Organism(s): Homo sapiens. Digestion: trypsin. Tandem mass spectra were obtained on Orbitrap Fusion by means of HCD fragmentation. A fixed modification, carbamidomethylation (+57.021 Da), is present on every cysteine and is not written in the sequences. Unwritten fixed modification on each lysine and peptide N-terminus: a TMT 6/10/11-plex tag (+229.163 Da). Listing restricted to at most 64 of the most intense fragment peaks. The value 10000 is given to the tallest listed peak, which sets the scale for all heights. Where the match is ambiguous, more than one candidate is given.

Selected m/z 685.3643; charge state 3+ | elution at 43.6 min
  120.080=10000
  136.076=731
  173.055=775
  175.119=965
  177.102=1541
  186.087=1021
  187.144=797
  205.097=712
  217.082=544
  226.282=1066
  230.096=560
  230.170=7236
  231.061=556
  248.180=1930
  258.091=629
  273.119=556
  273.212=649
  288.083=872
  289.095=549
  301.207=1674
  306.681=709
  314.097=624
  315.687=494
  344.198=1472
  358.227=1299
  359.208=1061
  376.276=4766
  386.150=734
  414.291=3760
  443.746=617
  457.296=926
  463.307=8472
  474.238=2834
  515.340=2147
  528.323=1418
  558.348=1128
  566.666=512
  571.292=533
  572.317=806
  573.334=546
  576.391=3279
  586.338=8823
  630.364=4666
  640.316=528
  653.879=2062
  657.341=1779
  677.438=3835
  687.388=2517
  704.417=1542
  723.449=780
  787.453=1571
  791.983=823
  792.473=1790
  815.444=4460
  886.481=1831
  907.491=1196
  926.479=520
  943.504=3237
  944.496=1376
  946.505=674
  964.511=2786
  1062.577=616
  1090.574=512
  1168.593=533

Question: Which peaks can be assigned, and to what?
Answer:
376.276,y1
463.307,y2
576.391,y3
677.438,y4
907.491,y6
964.511,y7
1168.593,y9
301.207,b1
414.291,b2
515.340,b3
630.364,b4
687.388,b5
815.444,b6
886.481,b7
943.504,b8
1090.574,b9
946.505,y7-H2O
926.479,b8-NH3
273.212,a1
787.453,a6
1062.577,a9
173.055,internal-DG
177.102,internal-GF-CO
186.087,internal-GQ
205.097,internal-GF
217.082,internal-TD
231.061,internal-N(+0.98)D
288.083,internal-GN(+0.98)D
120.080,Imm-F
230.170,whole tag

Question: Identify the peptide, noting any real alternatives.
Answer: AITDGQAGFGN(+0.98)DTLSK
How sure: 99%